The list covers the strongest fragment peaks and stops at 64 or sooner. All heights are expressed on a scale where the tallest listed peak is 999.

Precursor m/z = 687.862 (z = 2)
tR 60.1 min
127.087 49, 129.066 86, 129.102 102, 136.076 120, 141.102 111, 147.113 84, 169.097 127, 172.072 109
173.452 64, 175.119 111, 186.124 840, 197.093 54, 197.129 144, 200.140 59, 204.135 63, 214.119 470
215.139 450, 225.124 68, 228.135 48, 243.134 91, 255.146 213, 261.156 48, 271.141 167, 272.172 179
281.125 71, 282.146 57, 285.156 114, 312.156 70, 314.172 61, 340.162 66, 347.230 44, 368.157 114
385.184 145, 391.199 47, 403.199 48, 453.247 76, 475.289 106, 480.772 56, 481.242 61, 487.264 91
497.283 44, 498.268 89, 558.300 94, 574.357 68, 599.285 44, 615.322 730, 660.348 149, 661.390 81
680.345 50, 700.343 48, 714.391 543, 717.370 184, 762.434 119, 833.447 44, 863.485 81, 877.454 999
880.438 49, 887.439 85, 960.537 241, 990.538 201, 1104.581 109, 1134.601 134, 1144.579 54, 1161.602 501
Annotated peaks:
- y1 +R, 175.119
- y2 +P, 272.172
- y4 +SQ, 487.264
- y5 +A, 558.300
- y6 +G, 615.322
- y7 +V, 714.391
- y8 +Y, 877.454
- y9 +I, 990.538
- y10 +N, 1104.581
- y11 +G, 1161.602
- b2 +NV, 214.119
- b3 +G, 271.141
- b4 +N, 385.184
- b5 +I, 498.268
- y2-17, 255.146
- y11-17, 1144.579
- b2-17, 197.093
- b4-17, 368.157
- b5-17, 481.242
- a2, 186.124
- int(GA), 129.066
- int(GN), 172.072
- int(NI-28), 200.140
- int(NI), 228.135
- int(GNI), 285.156
- int(NIY), 391.199
- immonium Y, 136.076
Matches:
* NVGNIYVGASQPR - 99%
Mods: none; Formula: C59H95N19O19; Explained intensity: 65%; Bonds covered: 10 of 12; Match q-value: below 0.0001; Observed mass: 1373.709 Da

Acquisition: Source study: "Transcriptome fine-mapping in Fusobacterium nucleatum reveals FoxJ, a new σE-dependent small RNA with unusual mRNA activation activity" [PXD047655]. Organism of origin: Fusobacterium nucleatum subsp. nucleatum ATCC 23726. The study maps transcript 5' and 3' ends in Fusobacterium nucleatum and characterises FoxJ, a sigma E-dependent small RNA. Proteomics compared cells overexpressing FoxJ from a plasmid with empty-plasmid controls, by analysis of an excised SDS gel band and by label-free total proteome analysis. The peptides result from digestion with trypsin. These are HCD spectra acquired on Orbitrap Fusion.